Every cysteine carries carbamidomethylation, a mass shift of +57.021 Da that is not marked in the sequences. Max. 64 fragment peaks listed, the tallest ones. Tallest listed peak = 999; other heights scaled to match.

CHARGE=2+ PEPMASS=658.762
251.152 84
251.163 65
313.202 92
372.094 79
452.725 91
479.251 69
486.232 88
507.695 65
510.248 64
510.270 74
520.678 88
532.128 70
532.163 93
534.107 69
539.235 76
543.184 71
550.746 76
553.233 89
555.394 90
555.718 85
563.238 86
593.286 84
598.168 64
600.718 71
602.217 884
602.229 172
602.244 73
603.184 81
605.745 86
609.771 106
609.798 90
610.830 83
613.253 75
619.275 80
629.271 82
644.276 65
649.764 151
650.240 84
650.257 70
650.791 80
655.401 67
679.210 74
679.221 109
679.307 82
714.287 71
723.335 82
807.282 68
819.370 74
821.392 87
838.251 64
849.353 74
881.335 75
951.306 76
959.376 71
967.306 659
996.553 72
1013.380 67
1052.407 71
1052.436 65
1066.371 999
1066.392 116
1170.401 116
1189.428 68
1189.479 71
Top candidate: IHVCQY(ph)CEK
Estimated probability: 99%
Chemical formula: C52H82N15O19PS2
Calculated monoisotopic mass: 1315.5090 Da
Intensity explained: 47%
Cleavages seen: 7 of 8
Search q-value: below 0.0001
Protein: Zinc finger protein 131 (ZNF131, P52739)
Protein positions: 327-335
Protein's organism: Homo sapiens
Observed mass: 1315.509 Da
Peak annotations: y(4) = 679.221, y(5) +Q = 807.282, y(6) +C = 967.306, y(7) +V = 1066.371, y(8)²⁺ +H = 602.217, b(2) +IH = 251.152, b(4) +VC = 510.248, b(6) +QY(ph) = 881.335, b(8) +CE = 1170.401, parent-H3PO4²⁺ = 609.771, parent-H2O²⁺ = 649.764, parent-NH3²⁺ = 650.257, internal-QY(ph) = 372.094, internal-CQY(ph) = 532.128

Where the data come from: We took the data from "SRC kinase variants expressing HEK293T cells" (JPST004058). Sample species: Homo sapiens. The peptides come from proteins digested with trypsin.